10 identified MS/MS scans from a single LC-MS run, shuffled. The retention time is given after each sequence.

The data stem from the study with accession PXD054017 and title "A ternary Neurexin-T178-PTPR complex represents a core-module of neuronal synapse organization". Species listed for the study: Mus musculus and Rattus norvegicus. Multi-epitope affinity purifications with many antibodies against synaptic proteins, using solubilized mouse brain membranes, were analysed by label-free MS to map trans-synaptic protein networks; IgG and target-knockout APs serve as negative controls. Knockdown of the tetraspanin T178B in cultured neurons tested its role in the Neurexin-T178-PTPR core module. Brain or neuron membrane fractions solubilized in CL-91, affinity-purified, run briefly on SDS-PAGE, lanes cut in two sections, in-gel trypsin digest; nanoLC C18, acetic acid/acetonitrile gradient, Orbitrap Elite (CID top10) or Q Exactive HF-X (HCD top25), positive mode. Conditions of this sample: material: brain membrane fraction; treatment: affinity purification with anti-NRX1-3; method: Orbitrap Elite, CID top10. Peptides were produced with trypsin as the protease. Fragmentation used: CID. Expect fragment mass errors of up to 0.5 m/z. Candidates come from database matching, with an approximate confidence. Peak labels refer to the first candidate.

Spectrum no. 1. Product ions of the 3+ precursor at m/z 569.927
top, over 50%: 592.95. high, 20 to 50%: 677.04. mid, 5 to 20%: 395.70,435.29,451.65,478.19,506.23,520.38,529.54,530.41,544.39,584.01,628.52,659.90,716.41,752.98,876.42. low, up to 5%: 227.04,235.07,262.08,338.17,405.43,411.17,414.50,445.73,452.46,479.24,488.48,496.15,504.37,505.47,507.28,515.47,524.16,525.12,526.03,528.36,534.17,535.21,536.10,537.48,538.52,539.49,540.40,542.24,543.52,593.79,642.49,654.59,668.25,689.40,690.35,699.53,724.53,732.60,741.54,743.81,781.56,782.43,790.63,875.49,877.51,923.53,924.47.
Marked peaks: 592.95 [y(10) 2+], 677.04 [y(12) 2+], 451.65 [y(12) 3+], 506.23 [y(4)], 544.39 [y(9) 2+ or b(10)-H2O 2+], 262.08 [y(2)], 227.04 [b(2)], 690.35 [y(6)], 507.28 [y(4) iso1], 524.16 [b(5)]
Putative peptide: EPEPAPPYHSPEDSR (confident)
RT: 29.6 min

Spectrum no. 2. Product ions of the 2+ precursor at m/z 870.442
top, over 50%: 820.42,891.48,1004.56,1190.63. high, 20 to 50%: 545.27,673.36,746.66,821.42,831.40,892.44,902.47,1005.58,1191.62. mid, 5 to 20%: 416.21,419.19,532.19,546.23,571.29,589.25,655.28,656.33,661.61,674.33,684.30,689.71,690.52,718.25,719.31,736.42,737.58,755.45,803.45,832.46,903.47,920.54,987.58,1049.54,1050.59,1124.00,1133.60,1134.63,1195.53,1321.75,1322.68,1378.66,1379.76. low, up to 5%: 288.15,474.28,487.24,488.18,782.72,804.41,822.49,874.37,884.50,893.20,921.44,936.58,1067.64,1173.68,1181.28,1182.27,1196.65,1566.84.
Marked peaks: 820.42 [y(6)], 891.48 [y(7)], 1004.56 [y(8)], 1190.63 [y(10)], 821.42 [y(6) iso1], 892.44 [y(7) iso1], 673.36 [y(5)], 1191.62 [y(10) iso1], 831.40 [b(8)-H2O], 545.27 [y(4)], 746.66 [y(13) 2+], 902.47 [b(9)-H2O], 1005.58 [y(8) iso1], 1378.66 [y(12)], 1133.60 [y(9)], 718.25 [b(7)-H2O], 674.33 [y(5) iso1], 1379.76 [y(12) iso1], 832.46 [b(8)-H2O iso1], 1049.54 [b(10)-H2O], 903.47 [b(9)-H2O iso1], 532.19 [b(5)-H2O], 1134.63 [y(9) iso1], 416.21 [y(3)], 1321.75 [y(11)], 737.58 [y(13)-H2O 2+], 920.54 [b(9)], 1050.59 [b(10)-H2O iso1], 1195.53 [b(11)], 736.42 [b(7)], 656.33 [y(5)-NH3], 803.45 [y(6)-NH3], 1322.68 [y(11) iso1], 419.19 [b(4)], 589.25 [b(6)-H2O], 655.28 [y(5)-H2O], 546.23 [y(4) iso1], 987.58 [y(8)-NH3], 288.15 [y(2)], 1173.68 [y(10)-NH3], 921.44 [b(9) iso1], 874.37 [y(7)-NH3], 1196.65 [b(11) iso1], 1067.64 [b(10)]
Putative peptide: FTIGMGELAFQEQLR (confident)
RT: 71.8 min

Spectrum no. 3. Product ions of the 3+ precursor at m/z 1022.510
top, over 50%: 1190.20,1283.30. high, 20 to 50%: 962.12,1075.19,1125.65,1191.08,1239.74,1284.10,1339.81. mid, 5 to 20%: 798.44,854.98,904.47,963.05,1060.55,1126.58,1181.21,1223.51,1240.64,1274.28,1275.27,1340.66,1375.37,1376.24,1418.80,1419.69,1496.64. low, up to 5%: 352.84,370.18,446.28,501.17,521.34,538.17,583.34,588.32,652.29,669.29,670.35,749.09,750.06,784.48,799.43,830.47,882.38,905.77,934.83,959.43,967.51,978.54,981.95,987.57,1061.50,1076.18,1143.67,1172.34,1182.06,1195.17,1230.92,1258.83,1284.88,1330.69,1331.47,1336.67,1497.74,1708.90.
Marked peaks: 1283.30 [y(22) 2+], 1190.20 [y(20) 2+], 1239.74 [y(21) 2+], 1339.81 [y(23) 2+], 1125.65 [y(19) 2+], 962.12 [y(16) 2+], 1075.19 [y(18) 2+], 1418.80 [y(25) 2+], 1375.37 [y(24) 2+], 1181.21 [y(20)-H2O 2+], 904.47 [y(15) 2+], 1274.28 [y(22)-H2O 2+], 1223.51 [y(10)], 1496.64 [y(12)], 854.98 [y(14) 2+], 1060.55 [y(9)], 1330.69 [y(23)-H2O 2+], 830.47 [y(7)], 749.09 [y(12) 2+], 1061.50 [y(9) iso1], 959.43 [y(8)], 1336.67 [y(11)], 501.17 [b(5)], 370.18 [b(4)-H2O], 1497.74 [y(12) iso1], 583.34 [y(5)], 1258.83 [b(12)], 446.28 [y(4)], 588.32 [b(6)], 1143.67 [b(11)], 1708.90 [y(14)]
Putative peptide: NDSALSVETLLDVLVC(cam)LYTEC(cam)SHSALR (fairly confident)
RT: 86.7 min

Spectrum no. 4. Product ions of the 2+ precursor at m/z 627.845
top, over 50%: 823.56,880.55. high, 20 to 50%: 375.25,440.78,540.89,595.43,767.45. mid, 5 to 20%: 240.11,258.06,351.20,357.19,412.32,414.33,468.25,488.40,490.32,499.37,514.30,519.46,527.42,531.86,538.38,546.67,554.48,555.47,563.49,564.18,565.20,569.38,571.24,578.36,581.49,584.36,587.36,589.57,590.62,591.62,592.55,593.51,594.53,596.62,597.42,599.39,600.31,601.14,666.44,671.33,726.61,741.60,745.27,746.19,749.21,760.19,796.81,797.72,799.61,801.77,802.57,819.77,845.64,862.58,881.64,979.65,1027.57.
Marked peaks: 880.55 [y(8)], 823.56 [y(7)], 440.78 [y(8) 2+ or b(9) 2+], 767.45 [b(8)], 540.89 [y(10) 2+ or b(11) 2+], 375.25 [b(4) or y(3)], 531.86 [y(10)-H2O 2+ or b(11)-H2O 2+], 490.32 [y(9) 2+], 488.40 [y(4)], 584.36 [y(11) 2+], 979.65 [y(9)], 258.06 [b(3)-H2O], 726.61 [y(6)], 412.32 [y(7) 2+], 881.64 [y(8) iso1], 414.33 [b(5)-H2O]
Putative peptide: SSTVGPTHLLSR (confident)
RT: 34.5 min

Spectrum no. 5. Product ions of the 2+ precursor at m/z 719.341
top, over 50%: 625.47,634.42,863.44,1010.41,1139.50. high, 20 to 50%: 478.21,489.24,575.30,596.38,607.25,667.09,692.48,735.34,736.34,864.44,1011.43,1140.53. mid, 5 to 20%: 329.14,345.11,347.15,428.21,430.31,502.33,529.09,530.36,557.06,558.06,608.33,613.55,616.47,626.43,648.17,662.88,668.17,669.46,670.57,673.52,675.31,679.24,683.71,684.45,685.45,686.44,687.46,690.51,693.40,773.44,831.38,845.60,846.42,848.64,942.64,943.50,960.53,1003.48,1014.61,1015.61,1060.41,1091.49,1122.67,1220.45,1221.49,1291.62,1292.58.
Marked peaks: 634.42 [y(10) 2+], 1010.41 [y(8)], 863.44 [y(7)], 1139.50 [y(9)], 735.34 [y(6)], 607.25 [y(5)], 478.21 [y(4)], 864.44 [y(7) iso1], 1140.53 [y(9) iso1], 1011.43 [y(8) iso1], 575.30 [b(5)], 736.34 [y(6) iso1], 831.38 [b(7)], 675.31 [a(6)], 1220.45 [b(10)], 428.21 [b(4)], 347.15 [y(3)], 1291.62 [b(11)], 329.14 [y(3)-H2O], 608.33 [y(5) iso1], 1091.49 [b(9)], 1292.58 [b(11) iso1], 960.53 [b(8)], 1221.49 [b(10) iso1]
Putative peptide: GLQEFQQEMEAK (confident)
RT: 49.3 min

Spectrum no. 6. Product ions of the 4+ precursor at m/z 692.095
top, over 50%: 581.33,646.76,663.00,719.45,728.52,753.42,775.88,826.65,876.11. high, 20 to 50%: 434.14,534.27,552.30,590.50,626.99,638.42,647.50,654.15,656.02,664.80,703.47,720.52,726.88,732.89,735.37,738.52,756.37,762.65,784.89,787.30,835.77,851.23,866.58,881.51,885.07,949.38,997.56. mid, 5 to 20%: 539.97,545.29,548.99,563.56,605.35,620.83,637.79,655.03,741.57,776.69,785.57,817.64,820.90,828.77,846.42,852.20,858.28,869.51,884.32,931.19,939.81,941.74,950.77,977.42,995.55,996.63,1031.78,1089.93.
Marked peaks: 581.33 [y(4)], 728.52 [y(12) 2+], 753.42 [y(6)], 835.77 [y(14) 2+], 756.37 [b(7)], 434.14 [y(3)], 552.30 [b(5)], 885.07 [y(15) 2+], 534.27 [b(5)-H2O], 997.56 [b(9)], 784.89 [y(13) 2+], 735.37 [y(6)-H2O], 656.02 [b(12) 2+], 866.58 [y(7)], 950.77 [b(17) 2+], 869.51 [b(8)], 995.55 [y(8)]
Putative peptide: GTETYGFIQVTLLDTMELATFC(cam)VR (confident)
RT: 86.3 min

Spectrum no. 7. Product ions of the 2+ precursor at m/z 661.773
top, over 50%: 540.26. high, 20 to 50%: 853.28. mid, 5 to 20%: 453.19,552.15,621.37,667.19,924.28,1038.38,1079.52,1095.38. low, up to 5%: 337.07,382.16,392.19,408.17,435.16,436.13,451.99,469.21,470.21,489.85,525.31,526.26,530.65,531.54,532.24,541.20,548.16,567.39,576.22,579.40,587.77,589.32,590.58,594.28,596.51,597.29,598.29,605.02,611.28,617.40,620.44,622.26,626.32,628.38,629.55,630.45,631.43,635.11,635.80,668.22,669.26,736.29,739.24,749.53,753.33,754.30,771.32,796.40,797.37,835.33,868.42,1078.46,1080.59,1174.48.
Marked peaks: 853.28 [y(6)], 552.15 [y(4)], 667.19 [y(5)], 924.28 [y(7)], 1095.38 [y(9)], 453.19 [b(5)-NH3], 1038.38 [y(8)], 392.19 [y(3)], 771.32 [b(7)], 668.22 [y(5) iso1], 470.21 [b(5)]
Putative peptide: LNGNAWDC(cam)GC(cam)R (confident)
RT: 33.0 min

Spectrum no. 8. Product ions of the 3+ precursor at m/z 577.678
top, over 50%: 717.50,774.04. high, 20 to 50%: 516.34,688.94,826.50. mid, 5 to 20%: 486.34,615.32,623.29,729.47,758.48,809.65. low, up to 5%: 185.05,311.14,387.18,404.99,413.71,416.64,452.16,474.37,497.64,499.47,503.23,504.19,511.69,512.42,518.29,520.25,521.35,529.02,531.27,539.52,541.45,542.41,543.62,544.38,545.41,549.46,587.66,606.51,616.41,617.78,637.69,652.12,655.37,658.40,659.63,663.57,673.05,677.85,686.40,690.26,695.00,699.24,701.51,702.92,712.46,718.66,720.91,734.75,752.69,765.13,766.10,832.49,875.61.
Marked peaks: 774.04 [y(14) 2+], 717.50 [y(13) 2+], 688.94 [y(12) 2+], 516.34 [y(14) 3+], 615.32 [y(11) 2+], 809.65 [y(15) 2+], 486.34 [y(4)], 185.05 [b(2)], 686.40 [y(6)], 387.18 [y(3)], 690.26 [b(7)]
Putative peptide: LAIGFSTVQKEAVLVR (confident)
RT: 59.7 min

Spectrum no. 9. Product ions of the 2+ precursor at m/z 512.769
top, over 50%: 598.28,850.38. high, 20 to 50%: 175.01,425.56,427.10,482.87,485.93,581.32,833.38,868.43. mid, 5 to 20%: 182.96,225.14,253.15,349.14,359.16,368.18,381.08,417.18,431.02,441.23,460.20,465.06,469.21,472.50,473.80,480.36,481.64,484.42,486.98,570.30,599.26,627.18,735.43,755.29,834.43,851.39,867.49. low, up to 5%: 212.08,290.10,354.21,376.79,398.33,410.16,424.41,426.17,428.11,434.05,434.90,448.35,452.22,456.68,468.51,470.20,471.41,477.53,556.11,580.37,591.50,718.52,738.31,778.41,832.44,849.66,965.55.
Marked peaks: 850.38 [b(7)], 598.28 [b(5)], 175.01 [y(1)], 427.10 [y(3)], 833.38 [b(7)-NH3], 425.56 [b(7) 2+ or y(7)-H2O 2+], 868.43 [y(7)], 581.32 [b(5)-NH3], 755.29 [y(6)], 570.30 [a(5)], 469.21 [b(4)], 627.18 [y(5)], 735.43 [b(6)], 368.18 [b(6) 2+], 834.43 [b(7)-NH3 iso1], 599.26 [b(5) iso1], 441.23 [a(4)], 253.15 [b(2)-NH3], 381.08 [b(3)-NH3], 410.16 [y(3)-NH3], 290.10 [y(2)], 428.11 [y(3) iso1], 398.33 [b(3)], 580.37 [b(5)-H2O], 556.11 [y(4)], 470.20 [b(4) iso1], 452.22 [b(4)-NH3], 832.44 [b(7)-H2O], 738.31 [y(6)-NH3]
Putative peptide: RLQAEHDR (confident)
RT: 6.8 min

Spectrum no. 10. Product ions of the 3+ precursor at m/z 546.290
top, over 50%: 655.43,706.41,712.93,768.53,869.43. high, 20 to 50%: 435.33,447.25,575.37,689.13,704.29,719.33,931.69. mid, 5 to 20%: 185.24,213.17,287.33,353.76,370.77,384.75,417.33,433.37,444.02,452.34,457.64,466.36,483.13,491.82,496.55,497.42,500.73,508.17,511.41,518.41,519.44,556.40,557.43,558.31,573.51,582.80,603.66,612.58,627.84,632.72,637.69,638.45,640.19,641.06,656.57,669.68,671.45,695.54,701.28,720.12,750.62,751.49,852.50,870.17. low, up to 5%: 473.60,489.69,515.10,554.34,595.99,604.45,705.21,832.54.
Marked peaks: 706.41 [y(5)], 869.43 [y(6)], 768.53 [b(7)], 655.43 [b(6)], 712.93 [y(11) 2+], 575.37 [y(4)], 435.33 [y(6) 2+], 447.25 [y(3)], 931.69 [b(8)], 689.13 [b(11) 2+], 466.36 [b(8) 2+], 353.76 [y(5) 2+], 751.49 [b(7)-NH3], 384.75 [b(7) 2+], 638.45 [b(6)-NH3], 656.57 [b(6) iso1], 557.43 [y(4)-H2O], 491.82 [y(7) 2+], 185.24 [a(2)], 213.17 [b(2)], 595.99 [b(10) 2+]
Putative peptide: LVSLQNLYMQWNK (confident)
RT: 72.8 min